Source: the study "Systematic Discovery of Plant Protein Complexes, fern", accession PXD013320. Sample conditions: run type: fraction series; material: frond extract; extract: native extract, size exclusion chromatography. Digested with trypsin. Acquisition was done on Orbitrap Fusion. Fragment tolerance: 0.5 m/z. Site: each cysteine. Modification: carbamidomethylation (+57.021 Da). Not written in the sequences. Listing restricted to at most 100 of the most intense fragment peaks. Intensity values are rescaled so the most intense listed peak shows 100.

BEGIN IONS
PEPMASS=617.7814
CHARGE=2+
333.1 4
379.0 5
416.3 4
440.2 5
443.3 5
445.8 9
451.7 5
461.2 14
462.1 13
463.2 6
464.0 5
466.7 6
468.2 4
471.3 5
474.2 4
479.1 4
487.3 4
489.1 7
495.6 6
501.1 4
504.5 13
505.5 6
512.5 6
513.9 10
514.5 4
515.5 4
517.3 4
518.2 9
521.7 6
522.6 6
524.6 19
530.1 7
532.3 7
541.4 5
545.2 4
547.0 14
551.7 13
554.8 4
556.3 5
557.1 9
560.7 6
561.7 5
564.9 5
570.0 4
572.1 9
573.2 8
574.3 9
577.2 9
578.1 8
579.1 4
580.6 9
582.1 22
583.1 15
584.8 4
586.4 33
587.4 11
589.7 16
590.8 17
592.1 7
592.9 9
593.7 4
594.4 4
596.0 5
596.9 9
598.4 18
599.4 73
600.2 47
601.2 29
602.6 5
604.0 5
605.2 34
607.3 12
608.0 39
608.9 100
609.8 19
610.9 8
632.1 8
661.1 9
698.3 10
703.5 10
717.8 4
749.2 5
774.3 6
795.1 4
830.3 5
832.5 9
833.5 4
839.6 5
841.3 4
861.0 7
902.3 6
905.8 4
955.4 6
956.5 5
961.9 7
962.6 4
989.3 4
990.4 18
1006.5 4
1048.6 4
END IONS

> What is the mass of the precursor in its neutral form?
A neutral mass of 1233.548 Da follows from (m/z − 1.00728) × 2.

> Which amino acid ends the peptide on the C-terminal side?
Arginine [R].

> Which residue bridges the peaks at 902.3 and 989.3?
The separation is 87.0, consistent with serine (S) at residue mass 87.0.

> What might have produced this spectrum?
DASEEEIQSAR
Probability correct: 99%

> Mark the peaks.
[(333.1, "y3+"), (461.2, "y4+"), (574.3, "y5+"), (703.5, "y6+"), (832.5, "y7+"), (1048.6, "y9+"), (532.3, "b5+"), (661.1, "b6+"), (774.3, "b7+"), (902.3, "b8+"), (989.3, "b9+"), (556.3, "y5-H2O+"), (608.9, "prec-H2O++"), (833.5, "y7+ isotope")]

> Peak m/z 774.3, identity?
The signal at m/z 774.3 corresponds to b7+, namely the first 7 residues (DASEEEI), charge 1+.

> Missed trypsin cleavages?
No missed cleavages.

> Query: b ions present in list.
b5, b6, b7, b8 and b9.

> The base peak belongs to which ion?
You are looking at prec-H2O++ at m/z 608.9, which corresponds to the whole peptide after loss of water.